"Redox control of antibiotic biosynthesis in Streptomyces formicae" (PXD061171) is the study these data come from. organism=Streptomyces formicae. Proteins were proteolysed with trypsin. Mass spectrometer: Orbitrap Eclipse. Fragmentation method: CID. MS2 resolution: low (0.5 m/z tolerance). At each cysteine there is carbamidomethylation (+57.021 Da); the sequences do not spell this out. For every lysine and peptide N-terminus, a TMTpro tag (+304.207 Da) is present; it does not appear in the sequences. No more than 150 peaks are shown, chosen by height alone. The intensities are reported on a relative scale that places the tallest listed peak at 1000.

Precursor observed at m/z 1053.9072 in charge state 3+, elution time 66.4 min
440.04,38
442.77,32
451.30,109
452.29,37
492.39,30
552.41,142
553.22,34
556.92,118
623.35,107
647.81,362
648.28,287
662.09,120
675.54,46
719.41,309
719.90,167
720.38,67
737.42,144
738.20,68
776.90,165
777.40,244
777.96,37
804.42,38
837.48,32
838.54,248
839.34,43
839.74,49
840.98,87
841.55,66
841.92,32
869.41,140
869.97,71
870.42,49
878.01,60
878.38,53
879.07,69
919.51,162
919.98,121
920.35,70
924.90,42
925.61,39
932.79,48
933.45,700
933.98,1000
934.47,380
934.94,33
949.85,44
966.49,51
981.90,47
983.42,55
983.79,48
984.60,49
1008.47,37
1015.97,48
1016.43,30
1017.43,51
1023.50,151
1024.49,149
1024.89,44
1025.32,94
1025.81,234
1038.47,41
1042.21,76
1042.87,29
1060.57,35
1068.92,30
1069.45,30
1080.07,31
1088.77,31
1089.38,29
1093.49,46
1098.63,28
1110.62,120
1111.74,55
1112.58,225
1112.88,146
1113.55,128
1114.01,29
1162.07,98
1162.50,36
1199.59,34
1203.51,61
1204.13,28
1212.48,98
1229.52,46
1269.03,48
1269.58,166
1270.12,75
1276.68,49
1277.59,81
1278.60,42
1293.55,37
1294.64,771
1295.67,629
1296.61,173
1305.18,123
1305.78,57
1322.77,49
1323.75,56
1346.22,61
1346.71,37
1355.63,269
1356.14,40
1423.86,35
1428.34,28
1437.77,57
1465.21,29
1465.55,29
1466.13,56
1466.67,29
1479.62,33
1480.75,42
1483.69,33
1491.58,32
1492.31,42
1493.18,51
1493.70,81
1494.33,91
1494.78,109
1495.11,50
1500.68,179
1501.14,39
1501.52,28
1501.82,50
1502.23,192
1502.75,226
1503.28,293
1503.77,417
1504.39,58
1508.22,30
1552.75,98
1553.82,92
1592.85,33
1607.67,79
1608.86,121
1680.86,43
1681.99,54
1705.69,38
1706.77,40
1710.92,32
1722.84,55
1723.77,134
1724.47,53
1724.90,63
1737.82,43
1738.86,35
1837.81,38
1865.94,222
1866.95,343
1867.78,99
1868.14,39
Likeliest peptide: FKVEPLDDQGQPSSGQTNATK
Probability correct: 99%
Competing matches: none found
Mods: only the fixed ones; Formula: C119[13C]21H226N30[15N]6O45; Theoretical neutral mass: 3158.7029 Da; Precursor error: -1.0 ppm; Intensity explained: 46%; Protein's organism: Streptomyces formicae; Precursor neutral mass: 3158.700 Da; Residues the ladder does not order: F1-E4, P5-L6, P12-S13, G15-Q16
Marked peaks: 451.30 = y1 | 552.41 = y2 | 553.22 = y2 M+1 | 556.92 = b4^2 | 623.35 = y3 | 647.81 = y10^2 | 662.09 = b6^2 | 719.41 = b7^2 | 737.42 = y4 | 777.40 = b8^2 | 804.42 = y13^2 | 838.54 = y5 | 840.98 = b9^2 | 869.41 = b10^2 | 919.51 = y15^2 | 933.98 = b11^2 | 1023.50 = y7 | 1025.81 = b13^2 | 1110.62 = y8 | 1111.74 = y8 M+1 | 1112.58 = b4 | 1162.07 = b16^2 | 1212.48 = b17^2 | 1269.58 = b18^2 | 1277.59 = y10-NH3 | 1278.60 = y10-NH3 M+1 | 1294.64 = y10 | 1295.67 = y10 M+1 | 1322.77 = b6 | 1355.63 = b20^2 | 1437.77 = b7 | 1479.62 = y12 | 1552.75 = b8 | 1553.82 = b8 M+1 | 1607.67 = y13 | 1680.86 = b9 | 1681.99 = b9 M+1 | 1722.84 = y14 | 1737.82 = b10 | 1738.86 = b10 M+1 | 1837.81 = y15 | 1865.94 = b11